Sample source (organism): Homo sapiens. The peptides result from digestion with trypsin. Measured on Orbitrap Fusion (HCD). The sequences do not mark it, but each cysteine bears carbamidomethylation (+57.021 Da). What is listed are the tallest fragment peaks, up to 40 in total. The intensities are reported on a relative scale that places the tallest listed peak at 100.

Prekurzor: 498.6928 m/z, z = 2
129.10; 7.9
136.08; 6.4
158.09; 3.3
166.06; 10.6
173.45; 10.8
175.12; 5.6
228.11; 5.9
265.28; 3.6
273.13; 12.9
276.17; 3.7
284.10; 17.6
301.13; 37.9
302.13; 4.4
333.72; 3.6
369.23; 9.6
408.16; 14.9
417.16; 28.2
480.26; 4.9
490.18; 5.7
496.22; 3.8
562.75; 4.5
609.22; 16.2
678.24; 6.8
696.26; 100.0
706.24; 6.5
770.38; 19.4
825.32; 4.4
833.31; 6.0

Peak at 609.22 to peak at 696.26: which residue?
The gap equals 87.04 and corresponds to serine (S), which has a residue mass of 87.03.

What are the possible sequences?
YHSCCNR [almost certain, 99%]

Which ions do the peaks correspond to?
{"136.08": "immonium Y", "175.12": "y_1", "273.13": "a_2", "301.13": "b_2", "408.16": "y_6-H2O++", "417.16": "y_6++", "490.18": "precursor-NH3++", "609.22": "y_4", "678.24": "y_5-H2O", "696.26": "y_5", "833.31": "y_6"}